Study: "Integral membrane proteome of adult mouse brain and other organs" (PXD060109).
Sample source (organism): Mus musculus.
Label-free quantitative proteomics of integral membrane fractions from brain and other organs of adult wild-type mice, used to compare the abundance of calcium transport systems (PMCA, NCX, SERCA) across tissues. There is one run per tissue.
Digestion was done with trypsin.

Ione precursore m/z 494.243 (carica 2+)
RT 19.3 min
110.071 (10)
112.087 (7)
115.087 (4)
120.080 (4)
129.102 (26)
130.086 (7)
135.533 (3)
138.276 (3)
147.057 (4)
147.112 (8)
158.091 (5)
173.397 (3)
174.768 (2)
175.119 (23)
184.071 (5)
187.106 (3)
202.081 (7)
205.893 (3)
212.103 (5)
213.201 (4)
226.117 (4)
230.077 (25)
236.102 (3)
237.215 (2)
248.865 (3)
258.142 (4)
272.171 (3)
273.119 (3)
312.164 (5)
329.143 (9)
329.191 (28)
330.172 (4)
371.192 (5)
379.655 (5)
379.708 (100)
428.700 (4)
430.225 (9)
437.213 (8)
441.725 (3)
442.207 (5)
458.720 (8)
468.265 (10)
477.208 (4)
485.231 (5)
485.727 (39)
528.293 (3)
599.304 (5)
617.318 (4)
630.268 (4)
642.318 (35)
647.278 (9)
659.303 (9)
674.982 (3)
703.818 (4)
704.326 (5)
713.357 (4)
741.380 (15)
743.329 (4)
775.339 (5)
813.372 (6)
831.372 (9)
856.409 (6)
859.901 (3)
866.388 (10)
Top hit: NDVC[Propionamide]RPGR
Confidence in the match: 0.70
Fragment annotation: 175.119 [y1], 329.191 [y3], 330.172 [y5²⁺], 379.708 [y6²⁺], 437.213 [y7²⁺], 230.077 [b2], 329.143 [b3], 659.303 [b5], 813.372 [b7], 158.091 [y1-NH3], 312.164 [y3-NH3], 468.265 [y4-NH3], 642.318 [y5-NH3], 741.380 [y6-NH3], 371.192 [y6-NH3²⁺], 856.409 [y7-NH3], 428.700 [y7-NH3²⁺], 202.081 [a2], 485.231 [precursor-H2O²⁺], 485.727 [precursor-NH3²⁺], 430.225 [int VC[Propionamide]R], 112.087 [R-NH3 immonium]